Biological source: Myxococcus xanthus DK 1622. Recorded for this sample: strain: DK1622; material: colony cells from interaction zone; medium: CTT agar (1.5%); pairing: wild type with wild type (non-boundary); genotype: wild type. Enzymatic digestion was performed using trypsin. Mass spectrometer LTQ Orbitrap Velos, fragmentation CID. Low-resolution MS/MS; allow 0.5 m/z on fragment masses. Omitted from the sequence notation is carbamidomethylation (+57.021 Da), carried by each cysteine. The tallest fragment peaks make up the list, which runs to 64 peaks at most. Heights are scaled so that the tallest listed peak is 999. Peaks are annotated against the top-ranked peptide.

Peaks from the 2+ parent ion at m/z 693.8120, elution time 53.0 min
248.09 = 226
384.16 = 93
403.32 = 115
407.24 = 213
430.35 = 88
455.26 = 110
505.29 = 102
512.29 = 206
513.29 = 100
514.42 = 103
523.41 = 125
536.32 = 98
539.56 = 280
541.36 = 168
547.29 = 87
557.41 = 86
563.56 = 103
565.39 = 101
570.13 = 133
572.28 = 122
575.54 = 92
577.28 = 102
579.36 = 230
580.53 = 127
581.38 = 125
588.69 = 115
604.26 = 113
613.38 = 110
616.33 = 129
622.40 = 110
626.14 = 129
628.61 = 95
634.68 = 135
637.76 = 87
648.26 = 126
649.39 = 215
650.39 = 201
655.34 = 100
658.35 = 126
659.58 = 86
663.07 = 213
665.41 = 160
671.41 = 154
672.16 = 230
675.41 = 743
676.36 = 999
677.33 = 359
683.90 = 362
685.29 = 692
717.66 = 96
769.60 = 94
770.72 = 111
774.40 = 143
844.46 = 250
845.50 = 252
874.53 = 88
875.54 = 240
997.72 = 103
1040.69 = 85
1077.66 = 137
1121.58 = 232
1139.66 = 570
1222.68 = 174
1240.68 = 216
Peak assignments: 248.09: y2+; 505.29: y5+; 774.40: y8+; 875.54: y9+; 384.16: b3+; 512.29: b4+; 613.38: b5+; 1139.66: b11+; 1240.68: b12+; 1121.58: b11-H2O+; 1222.68: b12-H2O+; 685.29: precursor-H2O++
Top hit: YGYQTGPDSAVTQ, 99%
Modifications: none | Molecular formula: C60H87N15O23 | Precursor mass error: -0.3 ppm | Observed mass: 1385.609 Da | Specificity: one end was not made by the enzyme | Order taken from the database: Y1-Y3, G6-D8, S9-V11